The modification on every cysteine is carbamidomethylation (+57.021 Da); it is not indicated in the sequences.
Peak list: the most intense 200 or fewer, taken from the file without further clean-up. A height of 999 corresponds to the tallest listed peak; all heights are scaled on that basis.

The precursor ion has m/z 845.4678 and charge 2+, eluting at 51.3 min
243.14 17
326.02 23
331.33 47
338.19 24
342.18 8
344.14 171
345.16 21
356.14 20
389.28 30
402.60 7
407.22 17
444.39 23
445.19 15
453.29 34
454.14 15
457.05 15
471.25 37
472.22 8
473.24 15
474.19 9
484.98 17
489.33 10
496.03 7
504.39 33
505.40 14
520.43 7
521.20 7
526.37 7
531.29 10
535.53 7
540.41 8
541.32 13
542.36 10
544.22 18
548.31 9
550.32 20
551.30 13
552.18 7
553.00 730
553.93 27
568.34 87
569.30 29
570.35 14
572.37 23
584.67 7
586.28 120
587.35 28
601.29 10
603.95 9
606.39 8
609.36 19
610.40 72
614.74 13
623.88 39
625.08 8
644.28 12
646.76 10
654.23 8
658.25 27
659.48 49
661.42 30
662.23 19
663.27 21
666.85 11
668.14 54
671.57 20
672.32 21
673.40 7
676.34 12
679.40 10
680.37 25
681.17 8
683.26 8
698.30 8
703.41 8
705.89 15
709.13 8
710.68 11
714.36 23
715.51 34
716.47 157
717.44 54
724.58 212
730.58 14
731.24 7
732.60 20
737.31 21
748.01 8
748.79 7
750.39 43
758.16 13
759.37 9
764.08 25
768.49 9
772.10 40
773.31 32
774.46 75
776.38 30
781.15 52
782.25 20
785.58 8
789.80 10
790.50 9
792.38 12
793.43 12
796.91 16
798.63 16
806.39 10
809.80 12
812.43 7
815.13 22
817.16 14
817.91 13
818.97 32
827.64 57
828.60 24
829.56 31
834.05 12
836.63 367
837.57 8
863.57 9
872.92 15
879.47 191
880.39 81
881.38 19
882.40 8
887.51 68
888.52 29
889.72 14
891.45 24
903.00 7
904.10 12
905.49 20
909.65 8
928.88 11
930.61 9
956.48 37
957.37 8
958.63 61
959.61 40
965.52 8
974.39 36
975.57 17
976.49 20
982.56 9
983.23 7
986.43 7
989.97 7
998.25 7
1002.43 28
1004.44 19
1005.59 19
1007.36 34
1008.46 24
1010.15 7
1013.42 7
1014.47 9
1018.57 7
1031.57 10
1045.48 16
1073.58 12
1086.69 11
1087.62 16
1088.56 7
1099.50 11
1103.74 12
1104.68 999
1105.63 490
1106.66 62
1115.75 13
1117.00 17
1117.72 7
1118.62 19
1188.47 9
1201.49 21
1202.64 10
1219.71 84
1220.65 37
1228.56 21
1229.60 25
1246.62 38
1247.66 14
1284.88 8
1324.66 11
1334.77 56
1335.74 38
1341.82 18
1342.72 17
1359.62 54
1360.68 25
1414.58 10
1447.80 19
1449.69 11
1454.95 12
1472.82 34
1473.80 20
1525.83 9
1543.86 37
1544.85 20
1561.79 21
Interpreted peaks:
ion	m/z
y3 +LAK	331.33
y4 +I	444.39
y5 +Q	572.37
y6 +S	659.48
y7 +G	716.47
y8 +Y	879.47
y9++ +K	504.39
y10 +P	1104.68
y10++	553.00
y11 +D	1219.71
y11++	610.40
y12 +D	1334.77
y13++ +L	724.58
b4	471.25
b5 +D	586.28
b11	1246.62
b12 +I	1359.62
b13 +L	1472.82
b3-H2O	338.19
b4-H2O	453.29
b5-H2O	568.34
b8-H2O	956.48
b11-H2O	1228.56
b11-NH3	1229.60
p-H2O++	836.63
b4 isotope	472.22
b5 isotope	587.35
y7 isotope	717.44
y8 isotope	880.39
b8-H2O isotope	957.37
y10 isotope	1105.63
y11 isotope	1220.65
b11 isotope	1247.66
y12 isotope	1335.74
b12 isotope	1360.68
b13 isotope	1473.80
Proposed peptides:
* EILDDPKYGSQILAK | 99%
Mods: none
Formula: C76H124N18O25
Explained intensity: 59%
Cleavages seen: 12 of 14
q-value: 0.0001
Neutral mass: 1688.921 Da
Residues the ladder does not order: E1-I2, A14-K15

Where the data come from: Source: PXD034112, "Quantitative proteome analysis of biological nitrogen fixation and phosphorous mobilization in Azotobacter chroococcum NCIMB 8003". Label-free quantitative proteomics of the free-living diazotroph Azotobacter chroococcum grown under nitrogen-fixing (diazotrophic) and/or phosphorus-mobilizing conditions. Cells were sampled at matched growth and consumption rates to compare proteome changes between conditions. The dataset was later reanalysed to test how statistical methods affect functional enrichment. For digestion, trypsin was used. Fragmentation: CID; instrument: Orbitrap Fusion. Low-resolution MS/MS; allow 0.5 m/z on fragment masses.